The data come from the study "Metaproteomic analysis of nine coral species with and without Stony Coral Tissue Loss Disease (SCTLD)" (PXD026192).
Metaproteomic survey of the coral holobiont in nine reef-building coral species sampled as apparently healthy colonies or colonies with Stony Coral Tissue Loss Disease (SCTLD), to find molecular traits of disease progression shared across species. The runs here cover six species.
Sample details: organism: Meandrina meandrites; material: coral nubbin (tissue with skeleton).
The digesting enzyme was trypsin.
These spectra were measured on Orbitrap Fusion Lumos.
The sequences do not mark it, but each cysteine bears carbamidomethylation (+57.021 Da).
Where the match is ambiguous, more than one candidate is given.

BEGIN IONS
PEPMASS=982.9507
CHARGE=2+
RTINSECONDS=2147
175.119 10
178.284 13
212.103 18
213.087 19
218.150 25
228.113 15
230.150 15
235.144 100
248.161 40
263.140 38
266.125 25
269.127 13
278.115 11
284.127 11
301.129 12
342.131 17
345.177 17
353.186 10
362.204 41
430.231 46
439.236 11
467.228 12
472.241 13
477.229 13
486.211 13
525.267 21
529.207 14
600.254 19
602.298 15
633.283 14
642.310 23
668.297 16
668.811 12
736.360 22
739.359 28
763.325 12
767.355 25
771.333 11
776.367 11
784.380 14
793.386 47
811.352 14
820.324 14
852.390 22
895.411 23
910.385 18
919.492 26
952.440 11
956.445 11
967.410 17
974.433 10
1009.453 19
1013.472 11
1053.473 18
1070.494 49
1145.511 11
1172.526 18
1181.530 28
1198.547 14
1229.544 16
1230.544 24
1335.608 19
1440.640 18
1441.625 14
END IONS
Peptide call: YVFGYHQGGYGPNYNTK (confidence 0.99)
Mods: none | Formula: C92H121N23O26 | Monoisotopic mass: 1963.8853 Da | Mass error: +0.8 ppm | Share of listed intensity explained: 63% | Bonds covered: 12 of 16 | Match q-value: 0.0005 | Precursor neutral mass: 1963.887 Da
Interpreted peaks:
* 248.161 = y2
* 362.204 = y3
* 525.267 = y4
* 736.360 = y6
* 793.386 = y7
* 956.445 = y8
* 1013.472 = y9
* 1070.494 = y10
* 1198.547 = y11
* 1335.608 = y12
* 263.140 = b2
* 467.228 = b4
* 767.355 = b6
* 895.411 = b7
* 952.440 = b8
* 1009.453 = b9
* 1172.526 = b10
* 1229.544 = b11
* 1440.640 = b13
* 230.150 = y2-H2O
* 345.177 = y3-NH3
* 776.367 = y7-NH3
* 1053.473 = y10-NH3
* 1181.530 = y11-NH3
* 235.144 = a2
* 439.236 = a4
* 739.359 = a6
* 974.433 = precursor-NH3^2
* 212.103 = internal PN
* 266.125 = internal HQ
* 269.127 = internal GPN
* 278.115 = internal NY
* 301.129 = internal YH
* 486.211 = internal GYHQ
* 1230.544 = b11 isotope